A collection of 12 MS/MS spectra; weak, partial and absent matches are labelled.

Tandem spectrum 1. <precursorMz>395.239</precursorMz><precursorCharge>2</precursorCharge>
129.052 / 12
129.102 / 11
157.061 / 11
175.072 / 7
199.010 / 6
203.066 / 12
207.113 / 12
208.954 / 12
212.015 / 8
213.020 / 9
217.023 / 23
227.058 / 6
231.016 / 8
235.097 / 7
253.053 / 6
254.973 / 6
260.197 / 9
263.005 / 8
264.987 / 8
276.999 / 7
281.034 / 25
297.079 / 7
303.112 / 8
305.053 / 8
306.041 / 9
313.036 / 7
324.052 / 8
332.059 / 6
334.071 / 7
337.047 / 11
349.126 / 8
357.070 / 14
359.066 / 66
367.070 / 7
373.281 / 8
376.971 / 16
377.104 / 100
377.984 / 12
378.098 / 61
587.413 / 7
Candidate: SDTIIIK, 80%; or other, 20%
Matched peaks:
129.052 / 12 unknown
129.102 / 11 y1-18
157.061 / 11 unknown
175.072 / 7 a2
199.010 / 6 unknown
203.066 / 12 b2
207.113 / 12 unknown
208.954 / 12 unknown
212.015 / 8 unknown
213.020 / 9 unknown
217.023 / 23 unknown
227.058 / 6 unknown
231.016 / 8 unknown
235.097 / 7 unknown
253.053 / 6 unknown
254.973 / 6 unknown
260.197 / 9 y2
263.005 / 8 unknown
264.987 / 8 unknown
276.999 / 7 unknown
281.034 / 25 unknown
297.079 / 7 unknown
303.112 / 8 unknown
305.053 / 8 unknown
306.041 / 9 unknown
313.036 / 7 unknown
324.052 / 8 unknown
332.059 / 6 unknown
334.071 / 7 unknown
337.047 / 11 unknown
349.126 / 8 unknown
357.070 / 14 unknown
359.066 / 66 unknown
367.070 / 7 unknown
373.281 / 8 y3
376.971 / 16 unknown
377.104 / 100 unknown
377.984 / 12 unknown
378.098 / 61 unknown
587.413 / 7 y5

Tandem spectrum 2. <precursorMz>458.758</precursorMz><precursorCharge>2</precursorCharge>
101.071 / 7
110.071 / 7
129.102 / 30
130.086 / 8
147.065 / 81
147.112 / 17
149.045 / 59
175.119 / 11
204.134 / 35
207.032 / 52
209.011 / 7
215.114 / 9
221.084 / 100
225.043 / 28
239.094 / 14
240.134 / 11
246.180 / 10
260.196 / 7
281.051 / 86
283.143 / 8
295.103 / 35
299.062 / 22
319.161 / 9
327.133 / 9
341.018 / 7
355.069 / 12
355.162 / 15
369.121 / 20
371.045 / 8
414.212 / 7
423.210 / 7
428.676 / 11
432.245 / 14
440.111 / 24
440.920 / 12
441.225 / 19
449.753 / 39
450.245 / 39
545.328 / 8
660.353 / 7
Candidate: QKDIIDGK, 99%
Matched peaks:
101.071 / 7 a1
110.071 / 7 unknown
129.102 / 30 y1-18
130.086 / 8 y1-17
147.065 / 81 unknown
147.112 / 17 y1
149.045 / 59 unknown
175.119 / 11 unknown
204.134 / 35 y2
207.032 / 52 unknown
209.011 / 7 unknown
215.114 / 9 unknown
221.084 / 100 unknown
225.043 / 28 unknown
239.094 / 14 unknown
240.134 / 11 b2-17
246.180 / 10 unknown
260.196 / 7 unknown
281.051 / 86 unknown
283.143 / 8 unknown
295.103 / 35 unknown
299.062 / 22 unknown
319.161 / 9 y3
327.133 / 9 unknown
341.018 / 7 unknown
355.069 / 12 unknown
355.162 / 15 b3-17
369.121 / 20 unknown
371.045 / 8 unknown
414.212 / 7 unknown
423.210 / 7 unknown
428.676 / 11 unknown
432.245 / 14 y4
440.111 / 24 unknown
440.920 / 12 unknown
441.225 / 19 unknown
449.753 / 39 p-18^2+
450.245 / 39 p-17^2+
545.328 / 8 y5
660.353 / 7 y6

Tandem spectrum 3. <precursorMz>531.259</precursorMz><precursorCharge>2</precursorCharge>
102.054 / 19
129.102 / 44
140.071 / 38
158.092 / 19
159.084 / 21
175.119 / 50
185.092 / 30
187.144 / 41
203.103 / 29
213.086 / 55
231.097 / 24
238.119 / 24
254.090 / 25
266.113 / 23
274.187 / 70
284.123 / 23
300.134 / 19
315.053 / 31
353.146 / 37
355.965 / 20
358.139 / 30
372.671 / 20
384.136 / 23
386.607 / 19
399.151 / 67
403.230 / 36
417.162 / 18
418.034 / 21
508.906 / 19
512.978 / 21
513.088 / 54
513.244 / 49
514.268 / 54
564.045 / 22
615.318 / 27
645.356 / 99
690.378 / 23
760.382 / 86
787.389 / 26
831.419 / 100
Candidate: ETADLEEVR, 99%
Matched peaks:
102.054 / 19 a1
129.102 / 44 unknown
140.071 / 38 unknown
158.092 / 19 y1-17
159.084 / 21 unknown
175.119 / 50 y1
185.092 / 30 unknown
187.144 / 41 unknown
203.103 / 29 a2
213.086 / 55 b2-18
231.097 / 24 b2
238.119 / 24 unknown
254.090 / 25 unknown
266.113 / 23 unknown
274.187 / 70 y2
284.123 / 23 b3-18
300.134 / 19 unknown
315.053 / 31 unknown
353.146 / 37 unknown
355.965 / 20 unknown
358.139 / 30 unknown
372.671 / 20 unknown
384.136 / 23 unknown
386.607 / 19 unknown
399.151 / 67 b4-18
403.230 / 36 y3
417.162 / 18 b4
418.034 / 21 unknown
508.906 / 19 unknown
512.978 / 21 unknown
513.088 / 54 unknown
513.244 / 49 unknown
514.268 / 54 unknown
564.045 / 22 unknown
615.318 / 27 unknown
645.356 / 99 y5
690.378 / 23 unknown
760.382 / 86 y6
787.389 / 26 unknown
831.419 / 100 y7

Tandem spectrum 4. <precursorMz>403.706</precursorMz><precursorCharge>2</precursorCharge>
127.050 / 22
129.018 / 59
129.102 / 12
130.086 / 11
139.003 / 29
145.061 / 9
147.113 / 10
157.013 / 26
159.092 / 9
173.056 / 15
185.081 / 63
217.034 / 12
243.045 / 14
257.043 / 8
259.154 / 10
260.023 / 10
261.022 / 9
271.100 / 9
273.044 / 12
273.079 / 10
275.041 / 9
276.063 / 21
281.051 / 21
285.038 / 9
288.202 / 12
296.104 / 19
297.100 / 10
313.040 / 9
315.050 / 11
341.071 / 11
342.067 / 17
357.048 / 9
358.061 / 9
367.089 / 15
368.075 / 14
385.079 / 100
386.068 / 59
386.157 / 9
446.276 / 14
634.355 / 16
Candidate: GDSTWIK, 75%; or other, 25%
Matched peaks:
127.050 / 22 unknown
129.018 / 59 unknown
129.102 / 12 y1-18
130.086 / 11 y1-17
139.003 / 29 unknown
145.061 / 9 a2
147.113 / 10 y1
157.013 / 26 unknown
159.092 / 9 imm(W)
173.056 / 15 b2
185.081 / 63 unknown
217.034 / 12 unknown
243.045 / 14 unknown
257.043 / 8 unknown
259.154 / 10 unknown
260.023 / 10 unknown
261.022 / 9 unknown
271.100 / 9 unknown
273.044 / 12 unknown
273.079 / 10 unknown
275.041 / 9 unknown
276.063 / 21 unknown
281.051 / 21 unknown
285.038 / 9 unknown
288.202 / 12 unknown
296.104 / 19 unknown
297.100 / 10 unknown
313.040 / 9 unknown
315.050 / 11 unknown
341.071 / 11 unknown
342.067 / 17 unknown
357.048 / 9 unknown
358.061 / 9 unknown
367.089 / 15 unknown
368.075 / 14 unknown
385.079 / 100 unknown
386.068 / 59 unknown
386.157 / 9 unknown
446.276 / 14 y3
634.355 / 16 y5

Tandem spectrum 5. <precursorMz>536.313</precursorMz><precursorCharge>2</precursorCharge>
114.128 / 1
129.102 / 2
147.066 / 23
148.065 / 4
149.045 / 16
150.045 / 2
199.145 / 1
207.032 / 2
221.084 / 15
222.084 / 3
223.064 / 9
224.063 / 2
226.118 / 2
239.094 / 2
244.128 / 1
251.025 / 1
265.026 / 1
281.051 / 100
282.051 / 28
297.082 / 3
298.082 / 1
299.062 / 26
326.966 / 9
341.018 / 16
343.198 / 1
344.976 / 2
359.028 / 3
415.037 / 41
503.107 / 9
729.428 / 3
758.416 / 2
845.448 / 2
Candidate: DKVPQPLFK, 90%
Matched peaks:
114.128 / 1 unknown
129.102 / 2 y1-18
147.066 / 23 unknown
148.065 / 4 unknown
149.045 / 16 unknown
150.045 / 2 unknown
199.145 / 1 unknown
207.032 / 2 unknown
221.084 / 15 unknown
222.084 / 3 unknown
223.064 / 9 unknown
224.063 / 2 unknown
226.118 / 2 b2-18
239.094 / 2 unknown
244.128 / 1 b2
251.025 / 1 unknown
265.026 / 1 unknown
281.051 / 100 unknown
282.051 / 28 unknown
297.082 / 3 unknown
298.082 / 1 unknown
299.062 / 26 unknown
326.966 / 9 unknown
341.018 / 16 unknown
343.198 / 1 b3
344.976 / 2 unknown
359.028 / 3 unknown
415.037 / 41 unknown
503.107 / 9 unknown
729.428 / 3 y6
758.416 / 2 unknown
845.448 / 2 unknown

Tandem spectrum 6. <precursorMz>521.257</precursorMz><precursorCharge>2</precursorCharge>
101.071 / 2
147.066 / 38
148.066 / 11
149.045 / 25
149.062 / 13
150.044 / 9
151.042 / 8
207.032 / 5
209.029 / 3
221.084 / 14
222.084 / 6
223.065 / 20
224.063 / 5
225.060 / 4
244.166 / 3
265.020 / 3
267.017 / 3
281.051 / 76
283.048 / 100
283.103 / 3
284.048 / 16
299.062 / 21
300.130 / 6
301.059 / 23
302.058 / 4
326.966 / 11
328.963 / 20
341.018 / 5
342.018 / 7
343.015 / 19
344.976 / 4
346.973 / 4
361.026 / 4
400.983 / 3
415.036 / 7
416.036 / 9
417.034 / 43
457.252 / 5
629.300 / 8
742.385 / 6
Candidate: NGQIGDQGPR, 90%
Matched peaks:
101.071 / 2 imm(Q)
147.066 / 38 unknown
148.066 / 11 unknown
149.045 / 25 unknown
149.062 / 13 unknown
150.044 / 9 unknown
151.042 / 8 unknown
207.032 / 5 unknown
209.029 / 3 unknown
221.084 / 14 unknown
222.084 / 6 unknown
223.065 / 20 unknown
224.063 / 5 unknown
225.060 / 4 unknown
244.166 / 3 unknown
265.020 / 3 unknown
267.017 / 3 unknown
281.051 / 76 unknown
283.048 / 100 unknown
283.103 / 3 b3-17
284.048 / 16 unknown
299.062 / 21 unknown
300.130 / 6 b3
301.059 / 23 unknown
302.058 / 4 unknown
326.966 / 11 unknown
328.963 / 20 unknown
341.018 / 5 unknown
342.018 / 7 unknown
343.015 / 19 unknown
344.976 / 4 unknown
346.973 / 4 unknown
361.026 / 4 unknown
400.983 / 3 unknown
415.036 / 7 unknown
416.036 / 9 unknown
417.034 / 43 unknown
457.252 / 5 y4
629.300 / 8 y6
742.385 / 6 y7

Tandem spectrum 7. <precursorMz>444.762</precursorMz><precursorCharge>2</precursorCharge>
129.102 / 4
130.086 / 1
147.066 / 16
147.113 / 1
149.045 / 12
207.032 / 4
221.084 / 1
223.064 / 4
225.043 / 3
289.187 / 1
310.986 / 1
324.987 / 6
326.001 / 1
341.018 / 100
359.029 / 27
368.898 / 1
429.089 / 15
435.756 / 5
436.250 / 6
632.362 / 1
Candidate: QKETIAAK, 90%
Matched peaks:
129.102 / 4 y1-18
130.086 / 1 y1-17
147.066 / 16 unknown
147.113 / 1 y1
149.045 / 12 unknown
207.032 / 4 unknown
221.084 / 1 unknown
223.064 / 4 unknown
225.043 / 3 unknown
289.187 / 1 y3
310.986 / 1 unknown
324.987 / 6 unknown
326.001 / 1 unknown
341.018 / 100 unknown
359.029 / 27 unknown
368.898 / 1 unknown
429.089 / 15 unknown
435.756 / 5 p-18^2+
436.250 / 6 p-17^2+
632.362 / 1 y6

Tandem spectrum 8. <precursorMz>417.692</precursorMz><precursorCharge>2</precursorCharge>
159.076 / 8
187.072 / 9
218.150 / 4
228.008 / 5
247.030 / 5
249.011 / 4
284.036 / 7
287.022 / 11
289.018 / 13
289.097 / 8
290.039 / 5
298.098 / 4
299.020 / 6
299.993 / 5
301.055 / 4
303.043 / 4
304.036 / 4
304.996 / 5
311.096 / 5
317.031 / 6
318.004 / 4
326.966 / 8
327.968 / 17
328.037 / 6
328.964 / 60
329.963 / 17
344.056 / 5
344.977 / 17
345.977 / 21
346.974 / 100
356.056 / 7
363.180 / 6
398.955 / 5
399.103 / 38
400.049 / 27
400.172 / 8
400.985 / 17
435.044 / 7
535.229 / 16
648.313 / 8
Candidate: GELGDMGR, 90%
Matched peaks:
159.076 / 8 a2
187.072 / 9 b2
218.150 / 4 unknown
228.008 / 5 unknown
247.030 / 5 unknown
249.011 / 4 unknown
284.036 / 7 unknown
287.022 / 11 unknown
289.018 / 13 unknown
289.097 / 8 unknown
290.039 / 5 unknown
298.098 / 4 unknown
299.020 / 6 unknown
299.993 / 5 unknown
301.055 / 4 unknown
303.043 / 4 unknown
304.036 / 4 unknown
304.996 / 5 unknown
311.096 / 5 unknown
317.031 / 6 unknown
318.004 / 4 unknown
326.966 / 8 unknown
327.968 / 17 unknown
328.037 / 6 unknown
328.964 / 60 unknown
329.963 / 17 unknown
344.056 / 5 unknown
344.977 / 17 unknown
345.977 / 21 unknown
346.974 / 100 unknown
356.056 / 7 unknown
363.180 / 6 y3
398.955 / 5 unknown
399.103 / 38 unknown
400.049 / 27 unknown
400.172 / 8 unknown
400.985 / 17 unknown
435.044 / 7 unknown
535.229 / 16 y5
648.313 / 8 y6

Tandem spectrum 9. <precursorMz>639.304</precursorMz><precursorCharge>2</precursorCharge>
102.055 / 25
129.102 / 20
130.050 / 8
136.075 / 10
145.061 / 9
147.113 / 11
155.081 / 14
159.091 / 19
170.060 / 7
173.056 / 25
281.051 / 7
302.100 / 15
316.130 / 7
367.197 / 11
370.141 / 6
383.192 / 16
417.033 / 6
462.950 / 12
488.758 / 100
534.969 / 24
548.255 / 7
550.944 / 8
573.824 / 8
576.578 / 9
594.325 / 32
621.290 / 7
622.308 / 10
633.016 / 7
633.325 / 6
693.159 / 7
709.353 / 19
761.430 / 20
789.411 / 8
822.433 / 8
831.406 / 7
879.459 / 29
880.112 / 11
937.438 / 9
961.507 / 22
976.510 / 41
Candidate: DGEPGLDGGIGYK, 99%
Matched peaks:
102.055 / 25 imm(E)
129.102 / 20 y1-18
130.050 / 8 unknown
136.075 / 10 imm(Y)
145.061 / 9 a2
147.113 / 11 y1
155.081 / 14 internal PG
159.091 / 19 unknown
170.060 / 7 unknown
173.056 / 25 b2
281.051 / 7 unknown
302.100 / 15 b3
316.130 / 7 unknown
367.197 / 11 y3
370.141 / 6 unknown
383.192 / 16 internal PGLD
417.033 / 6 unknown
462.950 / 12 unknown
488.758 / 100 y10^2+
534.969 / 24 unknown
548.255 / 7 unknown
550.944 / 8 unknown
573.824 / 8 unknown
576.578 / 9 unknown
594.325 / 32 y6
621.290 / 7 unknown
622.308 / 10 unknown
633.016 / 7 unknown
633.325 / 6 unknown
693.159 / 7 unknown
709.353 / 19 y7
761.430 / 20 unknown
789.411 / 8 unknown
822.433 / 8 y8
831.406 / 7 unknown
879.459 / 29 y9
880.112 / 11 unknown
937.438 / 9 unknown
961.507 / 22 unknown
976.510 / 41 y10

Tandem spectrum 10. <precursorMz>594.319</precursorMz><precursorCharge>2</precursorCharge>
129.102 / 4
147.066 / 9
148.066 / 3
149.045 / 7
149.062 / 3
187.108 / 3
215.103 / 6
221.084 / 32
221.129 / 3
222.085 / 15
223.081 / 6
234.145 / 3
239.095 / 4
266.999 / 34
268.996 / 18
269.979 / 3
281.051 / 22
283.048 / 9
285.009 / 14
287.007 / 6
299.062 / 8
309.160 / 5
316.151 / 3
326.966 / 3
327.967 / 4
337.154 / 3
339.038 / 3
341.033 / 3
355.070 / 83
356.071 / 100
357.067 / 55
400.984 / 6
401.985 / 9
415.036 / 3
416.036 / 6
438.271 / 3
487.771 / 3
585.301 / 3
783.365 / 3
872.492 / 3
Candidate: VDTFTSVYKK, 90%
Matched peaks:
129.102 / 4 y1-18
147.066 / 9 unknown
148.066 / 3 unknown
149.045 / 7 unknown
149.062 / 3 unknown
187.108 / 3 a2
215.103 / 6 b2
221.084 / 32 unknown
221.129 / 3 unknown
222.085 / 15 unknown
223.081 / 6 unknown
234.145 / 3 unknown
239.095 / 4 unknown
266.999 / 34 unknown
268.996 / 18 unknown
269.979 / 3 unknown
281.051 / 22 unknown
283.048 / 9 unknown
285.009 / 14 unknown
287.007 / 6 unknown
299.062 / 8 unknown
309.160 / 5 unknown
316.151 / 3 b3
326.966 / 3 unknown
327.967 / 4 unknown
337.154 / 3 unknown
339.038 / 3 unknown
341.033 / 3 unknown
355.070 / 83 unknown
356.071 / 100 unknown
357.067 / 55 unknown
400.984 / 6 unknown
401.985 / 9 unknown
415.036 / 3 unknown
416.036 / 6 unknown
438.271 / 3 y3
487.771 / 3 unknown
585.301 / 3 unknown
783.365 / 3 unknown
872.492 / 3 y7

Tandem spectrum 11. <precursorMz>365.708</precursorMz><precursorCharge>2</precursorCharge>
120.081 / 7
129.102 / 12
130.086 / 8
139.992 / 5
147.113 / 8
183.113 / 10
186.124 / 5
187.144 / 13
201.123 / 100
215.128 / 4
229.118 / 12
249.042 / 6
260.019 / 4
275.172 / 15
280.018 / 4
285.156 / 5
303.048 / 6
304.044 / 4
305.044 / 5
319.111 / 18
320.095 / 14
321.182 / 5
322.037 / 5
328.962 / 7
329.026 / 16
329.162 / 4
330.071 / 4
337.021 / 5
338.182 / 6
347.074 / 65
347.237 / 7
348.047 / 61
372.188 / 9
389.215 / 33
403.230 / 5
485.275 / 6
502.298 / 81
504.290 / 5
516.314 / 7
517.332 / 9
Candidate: DLINGAK, 95%
Matched peaks:
120.081 / 7 unknown
129.102 / 12 y1-18
130.086 / 8 y1-17
139.992 / 5 unknown
147.113 / 8 y1
183.113 / 10 unknown
186.124 / 5 unknown
187.144 / 13 unknown
201.123 / 100 a2
215.128 / 4 unknown
229.118 / 12 b2
249.042 / 6 unknown
260.019 / 4 unknown
275.172 / 15 y3
280.018 / 4 unknown
285.156 / 5 internal ING
303.048 / 6 unknown
304.044 / 4 unknown
305.044 / 5 unknown
319.111 / 18 unknown
320.095 / 14 unknown
321.182 / 5 unknown
322.037 / 5 unknown
328.962 / 7 unknown
329.026 / 16 unknown
329.162 / 4 unknown
330.071 / 4 unknown
337.021 / 5 unknown
338.182 / 6 unknown
347.074 / 65 unknown
347.237 / 7 unknown
348.047 / 61 unknown
372.188 / 9 y4-17
389.215 / 33 y4
403.230 / 5 unknown
485.275 / 6 y5-17
502.298 / 81 y5
504.290 / 5 unknown
516.314 / 7 unknown
517.332 / 9 unknown

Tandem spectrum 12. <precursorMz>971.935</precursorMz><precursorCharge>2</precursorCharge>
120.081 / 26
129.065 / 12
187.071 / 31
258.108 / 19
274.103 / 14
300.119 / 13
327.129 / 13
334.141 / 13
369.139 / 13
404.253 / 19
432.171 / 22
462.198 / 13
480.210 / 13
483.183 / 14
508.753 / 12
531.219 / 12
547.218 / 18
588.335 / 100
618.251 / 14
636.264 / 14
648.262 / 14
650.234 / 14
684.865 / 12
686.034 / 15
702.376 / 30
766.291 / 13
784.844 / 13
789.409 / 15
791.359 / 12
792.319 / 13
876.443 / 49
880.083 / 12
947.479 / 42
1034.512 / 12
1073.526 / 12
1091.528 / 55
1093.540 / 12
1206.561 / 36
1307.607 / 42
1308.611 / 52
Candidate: ADASSGFTDGSASSNPSGSLK, 99%
Matched peaks:
120.081 / 26 imm(F)
129.065 / 12 unknown
187.071 / 31 b2
258.108 / 19 b3
274.103 / 14 internal DAS
300.119 / 13 unknown
327.129 / 13 b4-18
334.141 / 13 unknown
369.139 / 13 unknown
404.253 / 19 y4
432.171 / 22 b5
462.198 / 13 unknown
480.210 / 13 unknown
483.183 / 14 unknown
508.753 / 12 y11-18^2+
531.219 / 12 unknown
547.218 / 18 unknown
588.335 / 100 y6
618.251 / 14 b7-18
636.264 / 14 b7
648.262 / 14 unknown
650.234 / 14 unknown
684.865 / 12 unknown
686.034 / 15 unknown
702.376 / 30 y7
766.291 / 13 unknown
784.844 / 13 unknown
789.409 / 15 y8
791.359 / 12 y17-17^2+
792.319 / 13 unknown
876.443 / 49 y9
880.083 / 12 unknown
947.479 / 42 y10
1034.512 / 12 y11
1073.526 / 12 y12-18
1091.528 / 55 y12
1093.540 / 12 unknown
1206.561 / 36 y13
1307.607 / 42 y14
1308.611 / 52 y14 iso1

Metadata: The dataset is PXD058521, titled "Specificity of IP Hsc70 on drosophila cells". Species: Drosophila melanogaster. Digestion of the proteins employed trypsin. Fragmentation: HCD; instrument: Q Exactive HF.